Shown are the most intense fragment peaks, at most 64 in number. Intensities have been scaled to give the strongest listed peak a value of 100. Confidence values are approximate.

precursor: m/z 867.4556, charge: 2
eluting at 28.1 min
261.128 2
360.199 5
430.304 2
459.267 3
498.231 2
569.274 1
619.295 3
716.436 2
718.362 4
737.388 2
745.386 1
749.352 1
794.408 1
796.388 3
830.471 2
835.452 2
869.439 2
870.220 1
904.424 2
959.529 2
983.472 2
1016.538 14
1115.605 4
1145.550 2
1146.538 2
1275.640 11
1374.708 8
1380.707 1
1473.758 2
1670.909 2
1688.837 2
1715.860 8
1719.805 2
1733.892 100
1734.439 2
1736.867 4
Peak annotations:
b2+	261.13
b3+	360.20
y4+	430.30
b4+	459.27
b5+	619.30
y7+	716.44
b6+	718.36
y14++	737.39
y8+	830.47
prec-CH4SO++	835.45
b8+	904.42
y9+	959.53
y10+	1016.54
y11+	1115.61
y12+	1275.64
y13+	1374.71
y14+	1473.76
prec+	1733.89
First choice: M[Oxidation]LVVC[Carbamidomethyl]VGENSQAGIIK (0.99)
Share of listed intensity explained: 81%

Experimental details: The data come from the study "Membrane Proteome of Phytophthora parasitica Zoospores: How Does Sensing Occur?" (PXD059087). The origin of the sample is Phytophthora nicotianae. Recorded for this sample: material: zoospore flagella membrane fraction; time: zoospore stage; medium: V8 liquid medium, then 2% water agar for 7 days, zoospores released in water; extract: membrane-enriched (Mem-PER), SDS-PAGE gel band in-gel tryptic digest. Enzymatic digestion was performed using trypsin. Measurements were performed with timsTOF Pro as the instrument.